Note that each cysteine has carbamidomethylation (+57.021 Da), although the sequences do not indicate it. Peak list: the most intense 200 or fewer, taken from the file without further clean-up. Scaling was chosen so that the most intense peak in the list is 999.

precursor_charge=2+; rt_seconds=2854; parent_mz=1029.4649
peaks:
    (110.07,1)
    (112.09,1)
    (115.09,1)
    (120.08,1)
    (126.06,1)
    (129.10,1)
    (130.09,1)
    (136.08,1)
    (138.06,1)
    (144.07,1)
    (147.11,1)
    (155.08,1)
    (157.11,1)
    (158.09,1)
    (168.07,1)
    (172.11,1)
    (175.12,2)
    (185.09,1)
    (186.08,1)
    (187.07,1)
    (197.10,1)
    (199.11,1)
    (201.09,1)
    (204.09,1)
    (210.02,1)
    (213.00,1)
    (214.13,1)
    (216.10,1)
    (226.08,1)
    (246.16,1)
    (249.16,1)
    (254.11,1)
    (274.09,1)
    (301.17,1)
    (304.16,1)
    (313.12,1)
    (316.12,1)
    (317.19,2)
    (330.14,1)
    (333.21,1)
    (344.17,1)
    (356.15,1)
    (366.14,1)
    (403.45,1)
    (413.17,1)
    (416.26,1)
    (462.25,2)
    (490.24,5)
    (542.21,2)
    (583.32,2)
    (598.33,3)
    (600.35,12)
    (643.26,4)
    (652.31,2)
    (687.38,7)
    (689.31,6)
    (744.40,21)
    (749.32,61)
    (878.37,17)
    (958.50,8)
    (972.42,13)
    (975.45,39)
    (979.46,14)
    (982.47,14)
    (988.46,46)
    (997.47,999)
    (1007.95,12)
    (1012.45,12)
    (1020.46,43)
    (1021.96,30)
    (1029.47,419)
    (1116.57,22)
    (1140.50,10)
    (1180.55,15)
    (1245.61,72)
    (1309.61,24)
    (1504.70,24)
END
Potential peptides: {"GRFESGDEGTSTM[Oxidation]SPSVAAR": "60%"}
Observed mass: 2056.915 Da
Marked peaks:
- 112.09: imm(R-NH3)
- 120.08: imm(F)
- 157.11: y1-H2O
- 158.09: y1-NH3
- 175.12: y1
- 197.10: b2-NH3
- 214.13: b2
- 246.16: y2
- 317.19: y3
- 333.21: a3
- 344.17: b3-NH3
- 416.26: y4
- 462.25: a4
- 490.24: b4
- 583.32: y6-NH3
- 600.35: y6
- 687.38: y7
- 749.32: b7
- 958.50: y10-CH4SO
- 997.47: precursor-CH4SO++
- 1020.46: precursor-H2O++
- 1029.47: precursor++
- 1116.57: y12-CH4SO
- 1180.55: y12
- 1245.61: y13-CH4SO
- 1309.61: y13

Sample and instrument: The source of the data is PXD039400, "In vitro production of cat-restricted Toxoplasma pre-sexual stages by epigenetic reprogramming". The study's record names Homo sapiens and Toxoplasma gondii RH. Sample conditions: strain: RH AP2XII-1 mAID / AP2XI-2 mAID; material: infected human foreskin fibroblast cells; genotype: AP2XII-1 and AP2XI-2 conditional double knockdown (auxin-inducible degron); treatment: indole-3-acetic acid (AP2 depletion); time: 48 h; medium: DMEM with 10% fetal bovine serum. Protease: trypsin. Measured on Q Exactive HF.